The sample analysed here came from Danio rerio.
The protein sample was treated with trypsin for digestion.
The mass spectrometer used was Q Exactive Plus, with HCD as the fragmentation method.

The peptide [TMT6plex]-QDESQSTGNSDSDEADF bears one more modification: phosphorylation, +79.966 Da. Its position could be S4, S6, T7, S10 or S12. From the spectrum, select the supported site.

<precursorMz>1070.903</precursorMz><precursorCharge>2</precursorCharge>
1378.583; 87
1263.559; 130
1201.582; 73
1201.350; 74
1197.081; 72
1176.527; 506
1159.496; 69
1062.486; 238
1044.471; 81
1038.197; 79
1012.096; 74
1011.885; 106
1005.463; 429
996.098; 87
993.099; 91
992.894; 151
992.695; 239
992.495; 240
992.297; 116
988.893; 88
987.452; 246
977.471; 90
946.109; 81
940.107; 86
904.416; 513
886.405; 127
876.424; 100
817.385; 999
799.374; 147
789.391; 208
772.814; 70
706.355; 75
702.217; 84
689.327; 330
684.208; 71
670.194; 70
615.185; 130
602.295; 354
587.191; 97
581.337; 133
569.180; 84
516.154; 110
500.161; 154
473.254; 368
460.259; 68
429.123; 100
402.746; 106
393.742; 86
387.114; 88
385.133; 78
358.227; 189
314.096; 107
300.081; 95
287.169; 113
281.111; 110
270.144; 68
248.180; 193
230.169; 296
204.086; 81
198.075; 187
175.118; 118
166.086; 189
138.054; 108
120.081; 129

Site = S12; peptide = [TMT6plex]-QDESQSTGNSDS[Phospho]DEADF. The fragment evidence, b10+ at 1263.559 and b11+ at 1378.583, agrees with S12 but not with S10. S12, not T7, is consistent with b7+ at 1005.463, b8+ at 1062.486 and b9+ at 1176.527. Modification at S12 explains b6+ at 904.416, b7+ at 1005.463 and b9+ at 1176.527; modification at S6 does not.

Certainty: 98%
Fragment assignments: F immonium 120.081, y1+ 166.086, whole tag 230.169, y2+ 281.111, b1+ 358.227, b2+ 473.254, b3+ 602.295, b4+ 689.327, a5+ 789.391, b5-H2O+ 799.374, b5+ 817.385, a6+ 876.424, b6-H2O+ 886.405, b6+ 904.416, a7+ 977.471, b7-H2O+ 987.452, b7+ 1005.463, b8-H2O+ 1044.471, b8+ 1062.486, b9-NH3+ 1159.496, b9+ 1176.527, b10+ 1263.559, b11+ 1378.583